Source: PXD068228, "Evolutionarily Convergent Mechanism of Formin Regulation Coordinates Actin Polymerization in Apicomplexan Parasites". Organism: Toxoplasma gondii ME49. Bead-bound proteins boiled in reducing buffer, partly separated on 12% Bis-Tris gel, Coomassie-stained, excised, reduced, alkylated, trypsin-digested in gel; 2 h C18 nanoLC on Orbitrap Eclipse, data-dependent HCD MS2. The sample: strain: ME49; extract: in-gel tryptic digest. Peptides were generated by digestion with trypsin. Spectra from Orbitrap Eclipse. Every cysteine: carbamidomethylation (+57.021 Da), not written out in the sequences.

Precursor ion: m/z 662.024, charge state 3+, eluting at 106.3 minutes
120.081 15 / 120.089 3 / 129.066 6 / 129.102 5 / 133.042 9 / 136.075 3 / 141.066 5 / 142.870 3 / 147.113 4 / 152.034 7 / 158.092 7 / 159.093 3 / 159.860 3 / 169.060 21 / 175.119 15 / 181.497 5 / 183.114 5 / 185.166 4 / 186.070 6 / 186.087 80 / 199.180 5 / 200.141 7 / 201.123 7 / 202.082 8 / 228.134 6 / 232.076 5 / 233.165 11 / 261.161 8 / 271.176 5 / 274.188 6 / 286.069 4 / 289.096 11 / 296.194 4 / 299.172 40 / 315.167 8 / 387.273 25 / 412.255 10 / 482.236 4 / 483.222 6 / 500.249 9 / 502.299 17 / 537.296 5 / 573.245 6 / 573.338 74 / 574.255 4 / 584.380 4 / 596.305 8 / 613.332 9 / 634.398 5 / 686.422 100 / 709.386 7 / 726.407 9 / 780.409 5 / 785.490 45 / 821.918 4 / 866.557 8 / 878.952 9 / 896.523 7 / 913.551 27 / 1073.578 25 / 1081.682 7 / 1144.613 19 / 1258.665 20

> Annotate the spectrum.
m/z 686.422: y6
m/z 186.087: b2
m/z 573.338: y5
m/z 785.490: y7
m/z 299.172: b3
m/z 913.551: y8
m/z 387.273: y3
m/z 1073.578: y9
m/z 169.060: b2-NH3
m/z 1258.665: y11
m/z 1144.613: y10
m/z 502.299: y4
m/z 175.119: y1
m/z 289.096: int CQ
m/z 412.255: b4
m/z 613.332: b6
m/z 133.042: imm C(cam)
m/z 726.407: b7
m/z 596.305: b6-NH3
m/z 202.082: int SN
m/z 315.167: int ISN
m/z 200.141: int NI-CO
m/z 896.523: y8-NH3
m/z 158.092: a2
m/z 709.386: b7-NH3
m/z 201.123: int IS
m/z 274.188: y2
m/z 228.134: int NI
m/z 537.296: y9^2
m/z 271.176: a3
m/z 232.076: int AC
m/z 183.114: int IS-H2O

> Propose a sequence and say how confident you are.
GQIISNINACQVIADIVR
Probability correct: 99%

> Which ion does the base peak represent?
Identity of m/z 686.422: y6 - the last 6 residues (IADIVR), charge 1+.

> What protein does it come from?
T-complex protein 1 subunit eta (TGME49_297500, S8FBF9), residues 23 to 40.